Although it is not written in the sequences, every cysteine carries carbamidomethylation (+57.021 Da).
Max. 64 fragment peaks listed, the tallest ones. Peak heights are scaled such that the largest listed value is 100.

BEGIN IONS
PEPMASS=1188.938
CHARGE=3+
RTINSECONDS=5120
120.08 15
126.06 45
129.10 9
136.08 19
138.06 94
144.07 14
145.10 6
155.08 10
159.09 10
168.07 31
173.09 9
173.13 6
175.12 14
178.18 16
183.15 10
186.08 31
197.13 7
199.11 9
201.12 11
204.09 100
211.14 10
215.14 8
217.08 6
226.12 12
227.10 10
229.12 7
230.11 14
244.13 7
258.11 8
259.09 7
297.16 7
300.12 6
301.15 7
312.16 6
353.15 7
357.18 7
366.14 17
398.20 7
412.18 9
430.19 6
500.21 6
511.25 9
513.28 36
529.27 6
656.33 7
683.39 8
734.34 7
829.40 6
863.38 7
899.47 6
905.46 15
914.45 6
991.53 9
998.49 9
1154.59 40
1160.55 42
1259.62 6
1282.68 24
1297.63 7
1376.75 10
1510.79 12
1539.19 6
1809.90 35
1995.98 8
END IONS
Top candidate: TAGAQ[Deamidated]VVLTDQELQ[Deamidated]LWPSDLDKPSASEGLPPGSR
Assignment confidence: 45%
Not ruled out: TAGAQ[Deamidated]VVLTDQ[Deamidated]ELQLWPSDLDKPSASEGLPPGSR (prob. 45%)
Source protein: 2',3'-cyclic-nucleotide 3'-phosphodiesterase (Cnp, P16330); Location: 294-327; Protein's organism: Mus musculus
Matched peaks (first sequence): 1154.59 -> y12; 513.28 -> y5; 1809.90 -> y18; 1282.68 -> y13; 905.46 -> y18++; 175.12 -> y1; 230.11 -> b3; 1510.79 -> y15; 159.09 -> imm W; 155.08 -> b2-H2O; 412.18 -> b5-H2O; 173.09 -> b2; 998.49 -> y19++; 511.25 -> b6-H2O; 1995.98 -> y19; 683.39 -> y7; 258.11 -> internal GAQ[Deamidated]; 301.15 -> b4; 656.33 -> internal PSDLDK; 398.20 -> y8-NH3++; 357.18 -> internal GAQ[Deamidated]V; 430.19 -> b5; 145.10 -> a2; 300.12 -> internal PSD; 899.47 -> y9; 529.27 -> b6

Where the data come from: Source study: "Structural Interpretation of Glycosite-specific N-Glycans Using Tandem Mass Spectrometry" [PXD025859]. Proteins reduced (DTT), alkylated (iodoacetamide), trypsin digested twice, desalted on C18/HLB; intact glycopeptides enriched by Oasis MAX and/or ZIC-HILIC in different orders; some treated with exoglycosidases; LC-MS/MS on Orbitrap Fusion Lumos with stepped collision energy. Sample details: organism: Mus musculus; material: brain; treatment: sialidase. Cleaved with trypsin. Instrument used: Orbitrap Fusion Lumos. Fragmentation used: HCD.